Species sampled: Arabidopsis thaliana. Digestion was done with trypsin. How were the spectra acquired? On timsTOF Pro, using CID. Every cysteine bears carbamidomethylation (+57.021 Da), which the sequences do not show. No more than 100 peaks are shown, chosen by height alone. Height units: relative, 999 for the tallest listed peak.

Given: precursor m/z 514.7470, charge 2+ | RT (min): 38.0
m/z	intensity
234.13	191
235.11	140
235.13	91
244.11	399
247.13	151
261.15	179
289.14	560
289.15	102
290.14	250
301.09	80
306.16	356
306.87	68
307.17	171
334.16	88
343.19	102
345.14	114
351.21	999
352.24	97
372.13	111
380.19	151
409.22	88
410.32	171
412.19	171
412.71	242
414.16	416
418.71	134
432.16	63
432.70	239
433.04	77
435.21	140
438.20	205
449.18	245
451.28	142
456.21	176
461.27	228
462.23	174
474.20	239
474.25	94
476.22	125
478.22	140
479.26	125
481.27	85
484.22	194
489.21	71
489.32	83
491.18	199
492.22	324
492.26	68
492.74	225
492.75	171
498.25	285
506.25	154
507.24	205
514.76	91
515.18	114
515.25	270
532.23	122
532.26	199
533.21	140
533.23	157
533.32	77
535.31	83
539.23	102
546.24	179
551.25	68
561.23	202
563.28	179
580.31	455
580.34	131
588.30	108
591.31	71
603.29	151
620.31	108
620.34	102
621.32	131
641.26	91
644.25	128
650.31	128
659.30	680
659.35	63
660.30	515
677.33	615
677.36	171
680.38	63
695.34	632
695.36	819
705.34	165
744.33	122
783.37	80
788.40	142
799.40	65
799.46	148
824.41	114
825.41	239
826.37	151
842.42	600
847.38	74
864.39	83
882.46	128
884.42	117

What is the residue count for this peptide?
It contains 8 residues.

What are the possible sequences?
- WFDTQKGF, very strong, 98%

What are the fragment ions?
306.16 a2+, 307.17 a2+ 13C, 334.16 b2+, 345.14 int(DTQ), 351.21 y3+, 412.71 y7-H2O++, 449.18 b3+, 462.23 y4-NH3+, 479.26 y4+, 532.23 b4-H2O+, 563.28 y5-NH3+, 580.31 y5+, 677.33 y6-H2O+, 695.34 y6+, 824.41 y7-H2O+, 842.42 y7+

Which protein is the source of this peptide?
Cold shock protein 2 (CSP2, Q41188), residues 17 to 24; the same sequence is also encoded elsewhere (other genes: 4).

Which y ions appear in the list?
y3, y4, y5, y6 and y7.